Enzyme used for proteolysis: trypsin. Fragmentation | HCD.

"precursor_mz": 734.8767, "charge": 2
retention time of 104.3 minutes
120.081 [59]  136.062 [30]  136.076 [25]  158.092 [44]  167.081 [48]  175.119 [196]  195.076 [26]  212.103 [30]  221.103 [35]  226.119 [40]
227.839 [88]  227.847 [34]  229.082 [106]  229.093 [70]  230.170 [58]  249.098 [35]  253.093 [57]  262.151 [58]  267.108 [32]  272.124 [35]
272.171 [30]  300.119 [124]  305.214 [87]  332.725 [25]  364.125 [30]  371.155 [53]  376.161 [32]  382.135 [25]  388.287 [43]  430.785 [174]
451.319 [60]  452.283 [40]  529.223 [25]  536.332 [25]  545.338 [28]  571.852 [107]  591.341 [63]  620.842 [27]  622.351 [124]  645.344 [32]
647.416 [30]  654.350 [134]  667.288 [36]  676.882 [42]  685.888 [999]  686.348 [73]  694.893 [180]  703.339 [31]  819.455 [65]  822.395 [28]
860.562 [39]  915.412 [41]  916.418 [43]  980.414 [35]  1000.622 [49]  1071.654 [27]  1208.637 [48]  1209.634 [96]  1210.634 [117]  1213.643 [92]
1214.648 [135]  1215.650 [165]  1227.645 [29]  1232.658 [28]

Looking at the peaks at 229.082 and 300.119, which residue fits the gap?
A gap of 71.037 fits alanine (A), residue mass 71.037.

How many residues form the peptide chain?
Its length is 11 residues.

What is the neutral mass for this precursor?
Subtract 1.00728 from the m/z and multiply the result by 2: 1467.739 Da.

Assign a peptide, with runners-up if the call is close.
[+42.0106]-ADAAAS[+79.9663]PVGK[+304.2071]R, probability 0.99

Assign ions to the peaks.
158.092 y1-17, 175.119 y1, 229.082 b2, 272.124 a3, 300.119 b3, 305.214 whole tag, 364.125 int(S[+79.9663]PV), 371.155 b4, 430.785 y5^2+, 536.332 y8-98^2+, 571.852 y9-98^2+, 620.842 y9^2+, 647.416 y3-17, 685.888 precursor-98^2+, 860.562 y5, 1000.622 y7-98, 1071.654 y8-98

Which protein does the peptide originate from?
Lysine-specific demethylase 3B (KDM3B, Q7LBC6), residues 2 to 12.

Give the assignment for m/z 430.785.
m/z 430.785 is assigned as y5^2+, that is, the last 5 residues (PVGKR), charge 2+.

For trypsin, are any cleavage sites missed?
1 missed: after K10.

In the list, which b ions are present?
b2, b3 and b4.